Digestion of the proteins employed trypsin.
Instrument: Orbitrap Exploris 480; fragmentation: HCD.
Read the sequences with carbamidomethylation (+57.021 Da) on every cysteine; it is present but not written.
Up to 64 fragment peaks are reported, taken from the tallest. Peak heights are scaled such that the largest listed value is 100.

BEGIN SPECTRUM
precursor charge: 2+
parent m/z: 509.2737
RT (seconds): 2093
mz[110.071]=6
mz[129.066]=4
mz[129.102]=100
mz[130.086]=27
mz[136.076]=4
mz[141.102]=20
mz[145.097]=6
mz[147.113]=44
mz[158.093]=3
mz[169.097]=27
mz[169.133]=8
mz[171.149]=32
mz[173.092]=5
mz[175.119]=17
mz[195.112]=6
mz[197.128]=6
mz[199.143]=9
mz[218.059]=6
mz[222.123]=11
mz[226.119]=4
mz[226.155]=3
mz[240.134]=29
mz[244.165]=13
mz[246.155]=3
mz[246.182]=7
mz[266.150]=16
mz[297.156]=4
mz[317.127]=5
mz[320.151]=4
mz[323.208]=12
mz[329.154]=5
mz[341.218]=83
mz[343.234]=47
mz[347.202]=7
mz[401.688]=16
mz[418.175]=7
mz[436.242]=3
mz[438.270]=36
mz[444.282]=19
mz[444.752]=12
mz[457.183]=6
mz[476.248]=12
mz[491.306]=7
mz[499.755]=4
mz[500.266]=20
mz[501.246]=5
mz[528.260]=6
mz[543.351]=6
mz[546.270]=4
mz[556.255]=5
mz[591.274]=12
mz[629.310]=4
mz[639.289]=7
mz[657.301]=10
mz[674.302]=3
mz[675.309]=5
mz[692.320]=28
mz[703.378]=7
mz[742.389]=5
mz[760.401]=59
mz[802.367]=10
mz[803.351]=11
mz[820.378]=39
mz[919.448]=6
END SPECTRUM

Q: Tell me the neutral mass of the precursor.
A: Taking the proton mass 1.00728 off the m/z and then multiplying by 2 gives 1016.533 Da.

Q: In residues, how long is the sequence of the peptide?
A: Peptide length = 9 residues.

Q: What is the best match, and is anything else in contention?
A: EKGCVTPVK
Match confidence: confident, 99%

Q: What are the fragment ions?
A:
147.113 y1
246.182 y2
343.234 y3
444.282 y4
543.351 y5
703.378 y6
760.401 y7
444.752 y8^2+
675.309 b6
129.102 y1-H2O
130.086 y1-NH3
742.389 y7-H2O
436.242 y8-NH3^2+
240.134 b2-H2O
297.156 b3-H2O
457.183 b4-H2O
556.255 b5-H2O
657.301 b6-H2O
329.154 b6-H2O^2+
500.266 prec-H2O^2+
317.127 int. GCV
418.175 int. GCVT

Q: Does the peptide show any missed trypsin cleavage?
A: Yes; the enzyme missed 1, after K2.

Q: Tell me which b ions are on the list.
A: b6.

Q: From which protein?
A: Procathepsin L (Ctsl, P06797), residues 122 to 130.

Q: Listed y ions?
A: y1, y2, y3, y4, y5, y6, y7 and y8.